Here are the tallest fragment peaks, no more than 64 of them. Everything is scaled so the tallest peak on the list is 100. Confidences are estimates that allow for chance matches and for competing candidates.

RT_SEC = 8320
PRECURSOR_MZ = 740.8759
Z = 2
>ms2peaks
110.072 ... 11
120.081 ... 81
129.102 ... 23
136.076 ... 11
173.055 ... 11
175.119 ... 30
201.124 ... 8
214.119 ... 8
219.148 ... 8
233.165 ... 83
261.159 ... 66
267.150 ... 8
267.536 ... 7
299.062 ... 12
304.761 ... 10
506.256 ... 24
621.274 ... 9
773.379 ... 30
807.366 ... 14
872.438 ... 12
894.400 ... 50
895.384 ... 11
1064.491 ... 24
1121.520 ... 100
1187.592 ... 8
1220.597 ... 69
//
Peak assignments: 120.081 is imm(F); 175.119 is y1; 201.124 is internal LS; 214.119 is internal VGG; 233.165 is a2; 261.159 is b2; 506.256 is y4; 621.274 is y5; 807.366 is y6; 894.400 is y7; 1064.491 is y9; 1121.520 is y10; 1220.597 is y11
Ranked matches:
- IFVGGLSWDTTER (99%)
Modifications: none
Theoretical neutral mass: 1479.7358 Da
Intensity explained: 78%
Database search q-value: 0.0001
Precursor neutral mass: 1479.737 Da
Order taken from the database: I1-F2, G5-L6, T10-E12

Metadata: Digestion: trypsin. Run on Q Exactive.